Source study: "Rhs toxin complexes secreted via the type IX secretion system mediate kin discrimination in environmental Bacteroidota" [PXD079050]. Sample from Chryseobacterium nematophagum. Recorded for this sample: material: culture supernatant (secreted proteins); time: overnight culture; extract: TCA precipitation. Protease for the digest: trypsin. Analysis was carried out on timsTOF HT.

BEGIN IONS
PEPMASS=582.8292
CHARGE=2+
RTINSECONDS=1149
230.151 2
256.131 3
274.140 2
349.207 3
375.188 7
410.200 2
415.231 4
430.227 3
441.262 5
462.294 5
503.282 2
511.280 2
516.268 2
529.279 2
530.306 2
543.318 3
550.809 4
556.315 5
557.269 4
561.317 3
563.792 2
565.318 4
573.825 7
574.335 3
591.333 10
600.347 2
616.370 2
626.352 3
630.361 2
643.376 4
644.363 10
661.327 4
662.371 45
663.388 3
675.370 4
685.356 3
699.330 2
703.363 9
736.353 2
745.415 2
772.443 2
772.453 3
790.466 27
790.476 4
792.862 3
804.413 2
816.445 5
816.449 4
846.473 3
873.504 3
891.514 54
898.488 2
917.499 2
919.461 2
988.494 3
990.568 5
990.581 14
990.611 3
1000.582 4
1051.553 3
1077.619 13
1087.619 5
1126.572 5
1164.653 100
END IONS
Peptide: SSVTKAELTTK
P(correct): 99%
Monoisotopic mass: 1163.6398 Da
Explained intensity: 73%
Bond coverage: 9 of 10
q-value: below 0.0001
Protein's organism: Chryseobacterium nematophagum
Precursor neutral mass: 1163.644 Da
What each peak is:
- 349.207: y3
- 462.294: y4
- 591.333: y5
- 662.371: y6
- 790.466: y7
- 891.514: y8
- 990.581: y9
- 1077.619: y10
- 274.140: b3
- 375.188: b4
- 503.282: b5
- 703.363: b7
- 816.445: b8
- 917.499: b9
- 230.151: y2-H2O
- 644.363: y6-H2O
- 772.453: y7-H2O
- 873.504: y8-H2O
- 530.306: y10-H2O++
- 256.131: b3-H2O
- 685.356: b7-H2O
- 675.370: a7
- 573.825: prec-H2O++
- 1164.653: prec
- 430.227: internal TKAE